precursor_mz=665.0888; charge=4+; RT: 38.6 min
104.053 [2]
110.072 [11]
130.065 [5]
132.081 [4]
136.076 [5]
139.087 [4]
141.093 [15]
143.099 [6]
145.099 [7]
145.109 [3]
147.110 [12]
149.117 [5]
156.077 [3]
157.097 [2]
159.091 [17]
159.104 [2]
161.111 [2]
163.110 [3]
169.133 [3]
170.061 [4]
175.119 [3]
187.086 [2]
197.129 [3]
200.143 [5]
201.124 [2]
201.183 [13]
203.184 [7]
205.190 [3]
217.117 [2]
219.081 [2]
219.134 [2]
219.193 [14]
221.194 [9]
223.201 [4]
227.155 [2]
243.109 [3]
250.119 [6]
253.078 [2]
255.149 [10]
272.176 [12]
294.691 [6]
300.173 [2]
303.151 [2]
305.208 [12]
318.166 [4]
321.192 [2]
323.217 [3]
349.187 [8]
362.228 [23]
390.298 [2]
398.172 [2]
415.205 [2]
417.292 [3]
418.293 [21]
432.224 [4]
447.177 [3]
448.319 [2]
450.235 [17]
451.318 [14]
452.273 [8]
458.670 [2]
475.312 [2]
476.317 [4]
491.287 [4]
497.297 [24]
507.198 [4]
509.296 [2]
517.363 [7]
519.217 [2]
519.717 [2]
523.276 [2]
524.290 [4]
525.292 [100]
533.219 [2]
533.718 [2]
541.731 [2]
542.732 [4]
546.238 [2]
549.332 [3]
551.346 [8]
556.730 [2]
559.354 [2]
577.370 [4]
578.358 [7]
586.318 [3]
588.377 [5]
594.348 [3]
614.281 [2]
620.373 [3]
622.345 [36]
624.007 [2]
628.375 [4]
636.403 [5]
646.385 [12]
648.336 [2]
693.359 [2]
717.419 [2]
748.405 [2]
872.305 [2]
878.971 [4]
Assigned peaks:
451.318  y1 +K(itraq8)
588.377  y2 +H
294.691  y2^2+
717.419  y3 +E
524.290  y7^3+
878.971  y9^2+ +GE
586.318  y9^3+
624.007  y10^3+ +L
748.405  y13^3+ +MNQ
300.173  b2 +WL
415.205  b3 +D
546.238  b4 +M
432.224  y4-NH3^2+
272.176  a2
104.053  Imm-M
110.072  Imm-H
136.076  Imm-Y
159.091  Imm-W
Rank 1: WLDMNQLGEK(itraq8)EEYEHK(itraq8)
Match confidence: 80%
Measured neutral mass: 2656.326 Da

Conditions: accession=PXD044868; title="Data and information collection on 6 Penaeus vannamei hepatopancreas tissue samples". The sample material stems from Penaeus vannamei. The sample: material: hepatopancreas; treatment: white spot syndrome virus infection; time: 12 h post infection. The peptides come from proteins digested with trypsin. For these measurements the instrument was Q Exactive HF.